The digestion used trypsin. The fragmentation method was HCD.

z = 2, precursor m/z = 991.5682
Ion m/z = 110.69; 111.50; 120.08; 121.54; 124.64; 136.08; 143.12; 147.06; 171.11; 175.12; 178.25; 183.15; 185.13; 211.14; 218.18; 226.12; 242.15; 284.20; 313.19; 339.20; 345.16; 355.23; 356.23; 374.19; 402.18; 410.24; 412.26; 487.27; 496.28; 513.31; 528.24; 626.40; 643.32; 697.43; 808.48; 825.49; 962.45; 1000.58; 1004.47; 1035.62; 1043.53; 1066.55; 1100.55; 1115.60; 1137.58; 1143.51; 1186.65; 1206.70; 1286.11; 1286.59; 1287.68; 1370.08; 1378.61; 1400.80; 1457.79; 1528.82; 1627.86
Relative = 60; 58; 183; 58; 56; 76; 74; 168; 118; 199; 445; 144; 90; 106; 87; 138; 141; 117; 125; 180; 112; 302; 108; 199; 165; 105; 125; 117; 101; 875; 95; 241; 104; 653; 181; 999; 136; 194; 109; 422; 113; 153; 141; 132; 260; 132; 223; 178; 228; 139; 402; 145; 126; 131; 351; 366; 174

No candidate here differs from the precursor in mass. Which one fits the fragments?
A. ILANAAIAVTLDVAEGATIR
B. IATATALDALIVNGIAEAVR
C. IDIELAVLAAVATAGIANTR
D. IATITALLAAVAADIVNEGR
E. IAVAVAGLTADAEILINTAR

IAVAVAGLTADAEILINTAR (E). How many b and y ions does each candidate match? 2 for A, 2 for B, 3 for C, 2 for D and 11 for E.

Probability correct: 0.99
Ion assignments: y12 = 1287.68, y15 = 1528.82, y14 = 1457.79, b4 = 355.23, y11 = 1186.65, y1 = 175.12, y9 = 1000.58, int(AVA) = 242.15, y10 = 1115.60, y13 = 1400.80, b3 = 284.20, b2 = 185.13